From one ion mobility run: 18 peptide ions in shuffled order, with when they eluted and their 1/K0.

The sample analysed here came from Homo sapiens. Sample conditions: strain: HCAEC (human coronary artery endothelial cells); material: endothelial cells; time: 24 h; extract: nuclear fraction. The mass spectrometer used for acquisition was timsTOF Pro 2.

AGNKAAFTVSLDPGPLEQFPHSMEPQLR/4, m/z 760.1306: 42.5 min, 1/K0 1.013
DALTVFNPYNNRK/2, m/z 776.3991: 26.1 min, 1/K0 1.034
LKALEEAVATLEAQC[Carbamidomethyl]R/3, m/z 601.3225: 37.1 min, 1/K0 0.903
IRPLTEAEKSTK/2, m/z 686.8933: 8.1 min, 1/K0 1.032
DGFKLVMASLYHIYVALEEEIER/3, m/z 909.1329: 54.5 min, 1/K0 0.993
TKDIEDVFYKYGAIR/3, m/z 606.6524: 30.0 min, 1/K0 0.869
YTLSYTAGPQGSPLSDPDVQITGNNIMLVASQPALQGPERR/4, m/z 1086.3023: 46.5 min, 1/K0 1.189
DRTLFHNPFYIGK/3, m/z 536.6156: 31.3 min, 1/K0 0.791
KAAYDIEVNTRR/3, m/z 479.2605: 10.6 min, 1/K0 0.787
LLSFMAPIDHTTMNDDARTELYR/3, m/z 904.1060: 38.0 min, 1/K0 1.020
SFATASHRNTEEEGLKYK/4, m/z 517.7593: 9.4 min, 1/K0 0.828
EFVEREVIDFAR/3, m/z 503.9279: 30.6 min, 1/K0 0.795
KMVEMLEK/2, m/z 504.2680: 12.1 min, 1/K0 0.859
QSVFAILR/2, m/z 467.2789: 33.1 min, 1/K0 0.816
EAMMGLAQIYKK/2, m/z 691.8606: 25.5 min, 1/K0 1.039
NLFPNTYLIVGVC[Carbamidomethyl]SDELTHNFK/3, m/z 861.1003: 47.4 min, 1/K0 1.088
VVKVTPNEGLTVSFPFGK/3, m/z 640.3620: 38.5 min, 1/K0 0.966
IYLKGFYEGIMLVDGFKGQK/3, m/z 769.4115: 44.3 min, 1/K0 1.041